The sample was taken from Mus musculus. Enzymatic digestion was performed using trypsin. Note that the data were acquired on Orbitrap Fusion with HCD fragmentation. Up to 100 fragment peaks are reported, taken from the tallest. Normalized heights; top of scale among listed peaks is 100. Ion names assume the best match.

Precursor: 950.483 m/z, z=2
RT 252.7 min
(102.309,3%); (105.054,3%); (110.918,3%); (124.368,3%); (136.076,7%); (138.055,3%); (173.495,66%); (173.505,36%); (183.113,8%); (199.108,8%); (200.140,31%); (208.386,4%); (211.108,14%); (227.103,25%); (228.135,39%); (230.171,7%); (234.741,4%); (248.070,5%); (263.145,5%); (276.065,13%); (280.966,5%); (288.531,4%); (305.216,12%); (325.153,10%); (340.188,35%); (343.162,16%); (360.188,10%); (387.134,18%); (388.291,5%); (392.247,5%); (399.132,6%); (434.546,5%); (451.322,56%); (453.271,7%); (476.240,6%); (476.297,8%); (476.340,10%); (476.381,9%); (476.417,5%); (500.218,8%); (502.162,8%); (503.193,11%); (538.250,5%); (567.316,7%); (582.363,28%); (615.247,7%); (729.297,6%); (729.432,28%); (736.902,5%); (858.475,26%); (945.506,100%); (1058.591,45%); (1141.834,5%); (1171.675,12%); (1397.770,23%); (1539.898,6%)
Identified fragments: 451.322 -> y1 +K(tmtpro); 582.363 -> y2 +M; 729.432 -> y3 +F; 858.475 -> y4 +E; 945.506 -> y5 +S; 1058.591 -> y6 +I; 1171.675 -> y7 +L; 1397.770 -> y9 +PE; 228.135 -> b2 +NL; 343.162 -> b3 +D; 503.193 -> b4 +C(cam); 211.108 -> b2-17; 325.153 -> b3-18; 200.140 -> a2; 199.108 -> int PE-28; 227.103 -> int PE; 248.070 -> int DC(cam)-28; 276.065 -> int DC(cam); 340.188 -> int PEL; 387.134 -> int C(cam)PE; 453.271 -> int PELI; 500.218 -> int C(cam)PEL; 502.162 -> int DC(cam)PE; 305.216 -> cleaved tag
ID: NLDC(cam)PELISEFMK(tmtpro) [0.99]
Molecular formula: C77[13C]7H135N17[15N]2O26S2; Bonds covered: 10 of 12; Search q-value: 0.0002; Protein match: Chromobox protein homolog 5 (Cbx5, Q61686); Protein positions: 56-68; Taxon: Mus musculus; Measured neutral mass: 1898.951 Da; Order not shown by the fragments: N1-L2, P5-E6